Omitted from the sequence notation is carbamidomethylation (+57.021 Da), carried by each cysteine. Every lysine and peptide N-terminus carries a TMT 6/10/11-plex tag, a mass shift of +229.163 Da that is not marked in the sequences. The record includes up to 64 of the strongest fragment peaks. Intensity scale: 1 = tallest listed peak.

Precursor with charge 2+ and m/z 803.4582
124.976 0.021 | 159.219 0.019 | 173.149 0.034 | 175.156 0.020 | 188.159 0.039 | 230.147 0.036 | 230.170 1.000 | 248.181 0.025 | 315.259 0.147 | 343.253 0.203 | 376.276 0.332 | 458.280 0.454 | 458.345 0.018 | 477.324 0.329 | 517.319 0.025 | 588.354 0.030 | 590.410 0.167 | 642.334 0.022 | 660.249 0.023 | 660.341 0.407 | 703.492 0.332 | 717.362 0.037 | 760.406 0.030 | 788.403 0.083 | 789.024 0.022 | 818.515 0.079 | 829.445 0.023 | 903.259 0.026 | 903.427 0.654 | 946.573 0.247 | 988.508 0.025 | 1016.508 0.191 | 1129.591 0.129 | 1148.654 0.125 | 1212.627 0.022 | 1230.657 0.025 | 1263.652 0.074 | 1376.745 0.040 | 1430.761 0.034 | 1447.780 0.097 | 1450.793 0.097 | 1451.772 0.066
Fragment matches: y_1 376.276 | y_2 477.324 | y_3 590.410 | y_4 703.492 | y_5 818.515 | y_7 946.573 | y_9 1148.654 | y_10 1263.652 | b_1 343.253 | b_2 458.280 | b_4 660.341 | b_5 717.362 | b_6 788.403 | b_7 903.427 | b_8 1016.508 | b_9 1129.591 | b_10 1230.657 | b_4-H2O 642.334 | b_10-H2O 1212.627 | a_1 315.259 | a_3 517.319 | a_6 760.406 | tag ion 230.170
Top hit: LDSDGADLLTK [0.99]
Precursor mass error: -0.5 ppm
Explained intensity: 88%
Cleavages seen: 9 of 10
Protein match: Cyclin-dependent kinase 16 (CDK16, Q00536)
Protein positions: 415-425
Species: Homo sapiens

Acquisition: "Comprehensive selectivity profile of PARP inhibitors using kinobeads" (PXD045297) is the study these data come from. Sample origin: Homo sapiens. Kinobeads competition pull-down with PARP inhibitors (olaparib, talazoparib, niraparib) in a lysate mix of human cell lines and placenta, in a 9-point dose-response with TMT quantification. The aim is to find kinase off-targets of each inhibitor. Lysate mix (HEK293, K-562, placenta, HepG2) incubated with kinobeads and inhibitor dose series (30 uM start, 5-fold dilution); TMT labelled, no offline fractionation, Orbitrap LC-MS/MS. The sample: material: lysate mix of HEK293, K-562, HepG2 cells and placenta; method: kinobeads pull-down, TMT labelled. The sample was digested using trypsin.